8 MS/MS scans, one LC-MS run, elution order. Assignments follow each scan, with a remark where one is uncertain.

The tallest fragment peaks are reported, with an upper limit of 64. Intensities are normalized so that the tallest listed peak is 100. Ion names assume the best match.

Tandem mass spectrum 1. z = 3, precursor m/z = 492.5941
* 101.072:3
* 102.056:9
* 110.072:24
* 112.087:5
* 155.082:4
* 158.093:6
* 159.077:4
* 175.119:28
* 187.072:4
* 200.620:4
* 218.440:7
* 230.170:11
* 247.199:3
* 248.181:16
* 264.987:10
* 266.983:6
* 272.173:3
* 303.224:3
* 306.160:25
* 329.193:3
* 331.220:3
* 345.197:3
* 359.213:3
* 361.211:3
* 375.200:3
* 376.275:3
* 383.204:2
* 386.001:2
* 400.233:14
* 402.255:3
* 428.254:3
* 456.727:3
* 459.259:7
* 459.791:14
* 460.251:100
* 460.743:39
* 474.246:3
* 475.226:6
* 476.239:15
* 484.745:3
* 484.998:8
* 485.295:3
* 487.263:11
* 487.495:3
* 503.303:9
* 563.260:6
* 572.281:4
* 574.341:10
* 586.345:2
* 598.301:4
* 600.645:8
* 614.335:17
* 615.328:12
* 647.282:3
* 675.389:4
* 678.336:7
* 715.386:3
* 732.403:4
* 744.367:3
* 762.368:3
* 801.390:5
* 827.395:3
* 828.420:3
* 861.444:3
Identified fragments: {"101.072": "imm. Q", "102.056": "imm. E", "112.087": "imm. R-NH3", "158.093": "y(1)-NH3", "175.119": "y(1)", "200.620": "y(4)(2+)", "230.170": "tag ion", "303.224": "a(1)", "331.220": "b(1)", "383.204": "y(4)-NH3", "400.233": "y(4)", "402.255": "b(2)", "485.295": "b(3)-H2O", "487.263": "y(5)", "503.303": "b(3)", "574.341": "b(4)", "598.301": "y(6)-NH3", "615.328": "y(6)", "675.389": "b(5)", "732.403": "b(6)", "744.367": "y(7)", "801.390": "y(8)", "861.444": "b(7)"}
Likeliest peptide: (+229.16)-TATATGEQSPGAR (0.99)
Modifications: a TMT 6/10/11-plex tag on the N-terminus; Precursor neutral mass: 1474.760 Da; Order not fixed by the main ion series: P10-A12

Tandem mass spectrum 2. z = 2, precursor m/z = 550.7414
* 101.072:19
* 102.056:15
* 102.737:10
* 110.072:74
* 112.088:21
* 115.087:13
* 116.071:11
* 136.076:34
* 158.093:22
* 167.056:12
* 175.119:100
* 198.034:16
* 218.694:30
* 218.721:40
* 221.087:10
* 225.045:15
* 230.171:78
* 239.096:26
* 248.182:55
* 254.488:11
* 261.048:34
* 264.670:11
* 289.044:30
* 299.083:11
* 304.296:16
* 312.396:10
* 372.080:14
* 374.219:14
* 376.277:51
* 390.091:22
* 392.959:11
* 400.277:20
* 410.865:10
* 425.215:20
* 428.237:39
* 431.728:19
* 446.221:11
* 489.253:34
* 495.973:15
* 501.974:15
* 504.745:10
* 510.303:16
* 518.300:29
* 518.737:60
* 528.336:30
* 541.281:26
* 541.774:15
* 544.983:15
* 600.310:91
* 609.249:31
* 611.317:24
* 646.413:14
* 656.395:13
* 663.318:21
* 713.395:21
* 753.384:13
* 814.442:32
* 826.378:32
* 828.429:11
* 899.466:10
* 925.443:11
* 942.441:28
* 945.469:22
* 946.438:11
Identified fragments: no ion series assigned
Likeliest peptide: unidentified
Precursor neutral mass: 1099.468 Da

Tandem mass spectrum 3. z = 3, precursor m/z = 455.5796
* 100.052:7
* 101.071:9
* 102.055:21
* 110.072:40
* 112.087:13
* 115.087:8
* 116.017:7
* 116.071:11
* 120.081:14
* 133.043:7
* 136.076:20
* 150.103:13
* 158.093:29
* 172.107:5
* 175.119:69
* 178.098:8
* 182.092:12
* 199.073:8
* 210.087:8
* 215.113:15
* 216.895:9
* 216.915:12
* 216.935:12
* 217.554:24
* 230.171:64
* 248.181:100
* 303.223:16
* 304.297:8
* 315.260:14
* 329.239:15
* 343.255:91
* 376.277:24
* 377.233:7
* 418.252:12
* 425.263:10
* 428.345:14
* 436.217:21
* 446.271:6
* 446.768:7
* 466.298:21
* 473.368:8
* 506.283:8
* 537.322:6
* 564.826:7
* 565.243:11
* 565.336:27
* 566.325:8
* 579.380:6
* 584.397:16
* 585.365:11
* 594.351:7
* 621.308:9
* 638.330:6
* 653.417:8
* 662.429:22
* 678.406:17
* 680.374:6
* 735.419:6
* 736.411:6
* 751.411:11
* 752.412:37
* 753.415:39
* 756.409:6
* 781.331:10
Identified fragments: {"101.071": "imm. Q", "102.055": "imm. E", "112.087": "imm. R-NH3", "158.093": "y(1)-NH3", "175.119": "y(1)", "230.171": "tag ion", "315.260": "a(1)", "343.255": "b(1)", "428.345": "a(2)", "436.217": "y(4)", "584.397": "b(3)", "653.417": "b(4)-H2O", "781.331": "y(7)"}
Likeliest peptide: (+229.16)-LLQSEESSSR (0.90)
Modifications: a TMT 6/10/11-plex tag on the N-terminus; Precursor neutral mass: 1363.717 Da; Order not fixed by the main ion series: L2-Q3, S4-E6

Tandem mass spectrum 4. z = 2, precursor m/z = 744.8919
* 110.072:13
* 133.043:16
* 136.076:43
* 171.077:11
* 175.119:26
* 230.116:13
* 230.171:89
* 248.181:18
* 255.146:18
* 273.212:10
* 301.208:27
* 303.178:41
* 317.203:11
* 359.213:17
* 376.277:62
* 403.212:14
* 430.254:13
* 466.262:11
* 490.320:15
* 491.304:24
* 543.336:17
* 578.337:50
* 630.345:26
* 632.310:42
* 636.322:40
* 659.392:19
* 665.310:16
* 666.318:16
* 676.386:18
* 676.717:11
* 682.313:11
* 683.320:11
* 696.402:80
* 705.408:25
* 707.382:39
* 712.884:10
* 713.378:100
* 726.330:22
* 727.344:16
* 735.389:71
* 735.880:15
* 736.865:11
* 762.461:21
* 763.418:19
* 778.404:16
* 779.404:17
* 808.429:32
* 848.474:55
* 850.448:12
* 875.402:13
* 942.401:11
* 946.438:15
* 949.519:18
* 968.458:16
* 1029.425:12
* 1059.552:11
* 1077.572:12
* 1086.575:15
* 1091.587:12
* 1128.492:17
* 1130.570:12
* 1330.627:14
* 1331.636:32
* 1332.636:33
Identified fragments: {"175.119": "y(1)", "230.171": "tag ion", "255.146": "y(2)-NH3", "359.213": "b(1)", "403.212": "y(3)", "430.254": "b(2)", "543.336": "b(3)", "735.880": "p-H2O(2+)", "875.402": "y(9)", "946.438": "y(10)", "1086.575": "b(10)", "1130.570": "y(12)"}
Likeliest peptide: (+229.16)-EALAGGGTAEMPR (0.90)
Modifications: a TMT 6/10/11-plex tag on the N-terminus; Precursor neutral mass: 1487.769 Da; Order not fixed by the main ion series: G5-E10, M11-P12

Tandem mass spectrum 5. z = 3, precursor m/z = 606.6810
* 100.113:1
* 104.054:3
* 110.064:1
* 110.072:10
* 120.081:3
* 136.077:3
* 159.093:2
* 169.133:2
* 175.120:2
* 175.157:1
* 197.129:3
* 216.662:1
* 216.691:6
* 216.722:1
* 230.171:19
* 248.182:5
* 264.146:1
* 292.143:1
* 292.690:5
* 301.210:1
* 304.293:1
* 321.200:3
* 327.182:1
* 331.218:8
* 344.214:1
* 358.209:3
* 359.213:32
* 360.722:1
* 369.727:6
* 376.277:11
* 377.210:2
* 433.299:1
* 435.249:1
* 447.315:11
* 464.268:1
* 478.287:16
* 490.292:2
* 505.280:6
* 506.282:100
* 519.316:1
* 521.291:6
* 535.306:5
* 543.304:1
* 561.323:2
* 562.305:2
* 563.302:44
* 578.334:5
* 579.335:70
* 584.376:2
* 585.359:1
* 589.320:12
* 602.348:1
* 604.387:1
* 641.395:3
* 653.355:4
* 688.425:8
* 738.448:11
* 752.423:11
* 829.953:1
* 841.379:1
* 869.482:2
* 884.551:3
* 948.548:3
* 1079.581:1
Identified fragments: {"104.054": "imm. M", "110.072": "imm. H", "136.077": "imm. Y", "230.171": "tag ion", "292.690": "y(3)(2+)", "321.200": "y(4)(2+)", "369.727": "y(5)(2+)", "376.277": "y(1)", "377.210": "b(1)", "435.249": "y(6)(2+)", "447.315": "y(2)", "490.292": "b(2)", "584.376": "y(3)", "641.395": "y(4)", "653.355": "b(3)", "688.425": "b(4)-CH4SO", "738.448": "y(5)", "752.423": "b(4)", "869.482": "y(6)", "884.551": "b(6)-CH4SO", "948.548": "b(6)", "1079.581": "b(7)"}
Likeliest peptide: (+229.16)-M(+15.99)LYVPVMPGHAK(+229.16) via the M+1 peak (0.90)
Modifications: a TMT 6/10/11-plex tag on the N-terminus, oxidation on M1 and a TMT 6/10/11-plex tag on K12; Precursor neutral mass: 1817.021 Da (M+1 peak); Order not fixed by the main ion series: P5-V6

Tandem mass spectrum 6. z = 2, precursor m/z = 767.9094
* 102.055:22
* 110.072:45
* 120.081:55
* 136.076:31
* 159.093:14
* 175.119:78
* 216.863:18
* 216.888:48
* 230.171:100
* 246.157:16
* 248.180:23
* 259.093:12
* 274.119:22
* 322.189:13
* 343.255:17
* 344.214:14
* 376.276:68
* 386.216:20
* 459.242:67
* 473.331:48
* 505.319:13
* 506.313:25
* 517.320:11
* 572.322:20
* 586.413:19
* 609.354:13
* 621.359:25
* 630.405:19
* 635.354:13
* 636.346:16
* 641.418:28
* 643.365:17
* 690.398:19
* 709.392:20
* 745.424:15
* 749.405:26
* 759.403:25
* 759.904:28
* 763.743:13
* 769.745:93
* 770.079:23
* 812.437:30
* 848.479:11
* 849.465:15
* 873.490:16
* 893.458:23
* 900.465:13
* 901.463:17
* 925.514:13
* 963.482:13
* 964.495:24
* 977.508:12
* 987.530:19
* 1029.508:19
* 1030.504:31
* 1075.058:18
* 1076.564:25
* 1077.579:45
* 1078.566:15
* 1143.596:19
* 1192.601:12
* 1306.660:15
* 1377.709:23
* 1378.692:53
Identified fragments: no ion series assigned
Likeliest peptide: none found
Precursor neutral mass: 1533.804 Da

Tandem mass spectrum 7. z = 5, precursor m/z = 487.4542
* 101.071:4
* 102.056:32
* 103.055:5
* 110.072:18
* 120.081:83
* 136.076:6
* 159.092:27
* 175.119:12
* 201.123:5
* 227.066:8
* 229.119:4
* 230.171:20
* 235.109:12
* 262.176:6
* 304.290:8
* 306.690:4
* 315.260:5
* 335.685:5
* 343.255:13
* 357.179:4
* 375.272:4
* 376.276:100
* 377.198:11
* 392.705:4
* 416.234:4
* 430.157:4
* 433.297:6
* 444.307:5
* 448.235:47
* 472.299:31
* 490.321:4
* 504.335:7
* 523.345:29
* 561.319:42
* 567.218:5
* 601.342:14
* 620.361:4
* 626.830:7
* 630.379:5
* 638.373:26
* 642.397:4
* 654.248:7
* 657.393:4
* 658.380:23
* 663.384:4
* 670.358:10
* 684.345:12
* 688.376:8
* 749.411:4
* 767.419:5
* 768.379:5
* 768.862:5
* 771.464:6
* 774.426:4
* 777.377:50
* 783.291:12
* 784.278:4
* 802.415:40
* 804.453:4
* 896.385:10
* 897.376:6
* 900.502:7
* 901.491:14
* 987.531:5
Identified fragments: {"101.071": "imm. Q", "102.056": "imm. E", "110.072": "imm. H", "120.081": "imm. F", "159.092": "imm. W", "201.123": "internal DI-CO", "229.119": "internal DI", "230.171": "tag ion", "262.176": "y(2)(2+)", "315.260": "a(1)", "343.255": "b(1)", "376.276": "y(1)", "430.157": "internal QDAD", "444.307": "a(2)", "472.299": "b(2)", "523.345": "y(2)", "620.361": "y(3)-H2O", "626.830": "b(8)(2+)", "630.379": "a(3)", "638.373": "y(3)", "658.380": "b(3)", "684.345": "b(9)(2+)", "749.411": "y(4)-H2O", "767.419": "y(4)", "768.379": "b(11)-H2O(2+)", "768.862": "b(11)-NH3(2+)", "771.464": "b(4)", "777.377": "b(11)(2+)", "900.502": "b(5)", "987.531": "b(6)"}
Likeliest peptide: (+229.16)-IEWLESHQDADIEDFK(+229.16) (0.99)
Modifications: a TMT 6/10/11-plex tag on the N-terminus and a TMT 6/10/11-plex tag on K16; Precursor neutral mass: 2432.235 Da; Order not fixed by the main ion series: H7-Q8, A10-D11

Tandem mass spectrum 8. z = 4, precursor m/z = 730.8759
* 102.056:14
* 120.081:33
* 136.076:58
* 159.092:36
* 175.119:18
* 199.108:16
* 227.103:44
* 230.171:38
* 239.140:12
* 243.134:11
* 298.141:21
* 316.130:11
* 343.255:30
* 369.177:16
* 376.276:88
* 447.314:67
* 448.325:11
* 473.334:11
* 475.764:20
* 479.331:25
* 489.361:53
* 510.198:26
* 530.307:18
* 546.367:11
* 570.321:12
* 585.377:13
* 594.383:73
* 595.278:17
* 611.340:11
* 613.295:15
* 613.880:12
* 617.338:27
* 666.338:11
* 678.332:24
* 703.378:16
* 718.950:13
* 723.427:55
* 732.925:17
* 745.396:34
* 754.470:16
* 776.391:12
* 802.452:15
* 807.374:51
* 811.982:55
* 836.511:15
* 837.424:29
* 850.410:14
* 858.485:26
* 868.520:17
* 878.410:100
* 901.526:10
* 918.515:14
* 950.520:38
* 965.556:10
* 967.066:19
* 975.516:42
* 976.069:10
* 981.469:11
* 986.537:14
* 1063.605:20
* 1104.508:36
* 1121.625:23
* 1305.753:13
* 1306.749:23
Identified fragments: {"102.056": "imm. E", "120.081": "imm. F", "159.092": "imm. W", "230.171": "tag ion", "298.141": "internal EAP", "369.177": "internal PEAA", "376.276": "y(1)", "447.314": "y(2)", "594.383": "y(3)", "595.278": "internal PEPEAA", "613.295": "internal PSLWE", "678.332": "b(4)", "723.427": "y(4)", "807.374": "b(5)", "836.511": "y(5)", "878.410": "b(6)", "965.556": "y(6)", "1104.508": "b(8)"}
Likeliest peptide: (+229.16)-AFDDEAPEPEAAPSLWEIEFAK(+229.16) (0.90)
Modifications: a TMT 6/10/11-plex tag on the N-terminus and a TMT 6/10/11-plex tag on K22; Precursor neutral mass: 2919.474 Da; Order not fixed by the main ion series: A1-D4, P7-E8, P9-W16

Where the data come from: Taxon: Rattus norvegicus. Sample details: material: adenohypophysis; multiplexed conditions: negative control and GnRH (gonadorelin) treated. The protein sample was treated with trypsin for digestion. Fragmentation by HCD; spectra measured on Q Exactive HF.